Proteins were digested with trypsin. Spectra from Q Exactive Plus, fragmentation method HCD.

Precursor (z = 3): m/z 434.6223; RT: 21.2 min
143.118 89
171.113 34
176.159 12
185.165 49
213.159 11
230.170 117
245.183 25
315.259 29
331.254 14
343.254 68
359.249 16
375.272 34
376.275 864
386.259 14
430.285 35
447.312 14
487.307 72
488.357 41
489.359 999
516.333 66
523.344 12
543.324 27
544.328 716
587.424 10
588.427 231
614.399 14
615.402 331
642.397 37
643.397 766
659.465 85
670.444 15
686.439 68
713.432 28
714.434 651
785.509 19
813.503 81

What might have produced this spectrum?
[+229.1629]-LSGGVAVIK[+229.1629]
How sure: very strong, 99%
Alternative assignments: none found

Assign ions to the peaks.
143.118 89 internal-VA-CO
171.113 34 internal-VA
176.159 12 ?
185.165 49 internal-VI-CO
213.159 11 internal-VI
230.170 117 whole tag
245.183 25 y2^2
315.259 29 a1
331.254 14 ?
343.254 68 b1
359.249 16 y1-NH3
375.272 34 ?
376.275 864 y1
386.259 14 ?
430.285 35 b2
447.312 14 ?
487.307 72 b3
488.357 41 ?
489.359 999 y2
516.333 66 a4
523.344 12 ?
543.324 27 ?
544.328 716 b4
587.424 10 ?
588.427 231 y3
614.399 14 ?
615.402 331 a5
642.397 37 ?
643.397 766 b5
659.465 85 y4
670.444 15 ?
686.439 68 a6
713.432 28 ?
714.434 651 b6
785.509 19 a7
813.503 81 b7

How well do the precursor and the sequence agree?
Calculation gives m/z 434.6234, hence an error of -2.6 ppm.

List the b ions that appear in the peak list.
b1, b2, b3, b4, b5, b6 and b7.